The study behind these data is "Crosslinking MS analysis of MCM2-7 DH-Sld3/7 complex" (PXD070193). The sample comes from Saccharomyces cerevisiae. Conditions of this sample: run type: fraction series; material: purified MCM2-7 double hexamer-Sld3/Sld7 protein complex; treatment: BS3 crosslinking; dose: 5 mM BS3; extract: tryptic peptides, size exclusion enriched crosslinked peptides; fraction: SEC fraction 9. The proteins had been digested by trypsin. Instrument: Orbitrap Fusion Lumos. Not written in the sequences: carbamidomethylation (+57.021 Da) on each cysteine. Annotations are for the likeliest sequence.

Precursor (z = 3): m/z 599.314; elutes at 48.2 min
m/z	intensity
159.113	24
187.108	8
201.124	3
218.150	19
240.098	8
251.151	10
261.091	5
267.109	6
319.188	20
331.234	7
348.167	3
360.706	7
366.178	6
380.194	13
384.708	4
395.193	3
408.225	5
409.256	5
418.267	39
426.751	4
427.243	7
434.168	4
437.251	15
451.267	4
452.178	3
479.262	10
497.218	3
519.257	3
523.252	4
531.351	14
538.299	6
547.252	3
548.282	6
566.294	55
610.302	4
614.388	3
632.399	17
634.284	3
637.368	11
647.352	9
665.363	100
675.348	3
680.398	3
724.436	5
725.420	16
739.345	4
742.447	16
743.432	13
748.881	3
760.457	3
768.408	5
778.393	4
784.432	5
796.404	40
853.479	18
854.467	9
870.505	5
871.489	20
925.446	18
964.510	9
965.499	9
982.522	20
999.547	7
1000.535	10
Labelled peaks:
- 218.15: y2
- 331.23: y3
- 418.27: y4
- 531.35: y5
- 632.40: y6
- 760.46: y7
- 871.49: y8
- 1000.54: y9
- 748.88: y13++
- 187.11: b2
- 437.25: b4
- 566.29: b5
- 665.36: b6
- 796.40: b7
- 925.45: b8
- 201.12: y2-NH3
- 614.39: y6-H2O
- 742.45: y7-H2O
- 743.43: y7-NH3
- 853.48: y8-H2O
- 854.47: y8-NH3
- 427.24: y8-H2O++
- 982.52: y9-H2O
- 548.28: b5-H2O
- 647.35: b6-H2O
- 778.39: b7-H2O
- 159.11: a2
- 409.26: a4
- 538.30: a5
- 637.37: a6
- 768.41: a7
- 240.10: internal Q[Ammonia-loss]Q
- 251.15: internal LH
- 261.09: internal ME
- 267.11: internal HE
- 348.17: internal HEV-H2O
- 366.18: internal HEV
- 380.19: internal LHE
- 479.26: internal VLHE
- 497.22: internal HEVM
First choice: SVLHEVMEQ[Ammonia-loss]QTISIAK - likely, 65%; alternatively SVLHEVMEQQ[Ammonia-loss]TISIAK - long shot, 10%; alternatively another sequence or form - long shot, 25%
Neutral mass: 1794.920 Da